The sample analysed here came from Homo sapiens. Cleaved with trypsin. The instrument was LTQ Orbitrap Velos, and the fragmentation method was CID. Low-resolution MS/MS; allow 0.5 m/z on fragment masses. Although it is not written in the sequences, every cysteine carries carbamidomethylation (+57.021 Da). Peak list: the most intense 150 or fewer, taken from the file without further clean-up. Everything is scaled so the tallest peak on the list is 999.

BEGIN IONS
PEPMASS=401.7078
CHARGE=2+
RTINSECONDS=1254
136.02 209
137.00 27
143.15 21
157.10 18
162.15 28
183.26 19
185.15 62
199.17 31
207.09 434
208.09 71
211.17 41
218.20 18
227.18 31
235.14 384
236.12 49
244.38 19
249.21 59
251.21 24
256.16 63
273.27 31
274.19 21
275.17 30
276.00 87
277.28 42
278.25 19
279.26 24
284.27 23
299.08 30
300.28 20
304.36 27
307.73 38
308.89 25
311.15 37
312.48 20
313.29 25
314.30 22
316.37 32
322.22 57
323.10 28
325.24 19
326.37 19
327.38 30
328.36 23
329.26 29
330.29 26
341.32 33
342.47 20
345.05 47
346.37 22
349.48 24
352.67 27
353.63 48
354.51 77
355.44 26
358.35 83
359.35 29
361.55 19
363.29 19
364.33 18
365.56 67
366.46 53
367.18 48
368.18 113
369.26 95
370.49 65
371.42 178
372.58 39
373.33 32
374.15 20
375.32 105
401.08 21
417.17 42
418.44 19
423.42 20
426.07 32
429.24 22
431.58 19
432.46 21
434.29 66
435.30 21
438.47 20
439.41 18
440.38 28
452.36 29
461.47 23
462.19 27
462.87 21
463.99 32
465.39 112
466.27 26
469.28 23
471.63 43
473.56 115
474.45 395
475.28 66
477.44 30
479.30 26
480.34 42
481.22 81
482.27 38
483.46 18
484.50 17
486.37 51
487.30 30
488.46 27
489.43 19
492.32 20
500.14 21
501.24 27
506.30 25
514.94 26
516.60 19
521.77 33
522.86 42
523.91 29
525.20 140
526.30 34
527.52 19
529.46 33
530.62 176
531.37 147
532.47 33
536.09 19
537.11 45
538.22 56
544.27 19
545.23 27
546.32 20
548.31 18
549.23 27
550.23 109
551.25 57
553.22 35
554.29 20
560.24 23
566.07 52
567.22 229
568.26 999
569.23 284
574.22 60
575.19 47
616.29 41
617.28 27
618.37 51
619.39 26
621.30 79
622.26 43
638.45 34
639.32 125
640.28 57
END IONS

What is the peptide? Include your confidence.
YASLCGK[+4.0251]
Confidence: 0.98

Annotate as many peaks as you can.
m/z 368.18: y3
m/z 481.22: y4
m/z 568.26: y5
m/z 639.32: y6
m/z 235.14: b2
m/z 550.23: y5-H2O
m/z 207.09: a2
m/z 567.22: a5
m/z 569.23: y5 isotope
m/z 640.28: y6 isotope

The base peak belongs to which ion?
That's y5 at m/z 568.26, in other words the last 5 residues (SLCGK), charge 1+.

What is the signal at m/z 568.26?
Peak at m/z 568.26, assigned y5: the last 5 residues (SLCGK), charge 1+.

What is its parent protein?
Serine/threonine-protein kinase mTOR (MTOR, P42345), residues 1656 to 1662.

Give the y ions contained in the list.
y3, y4, y5 and y6.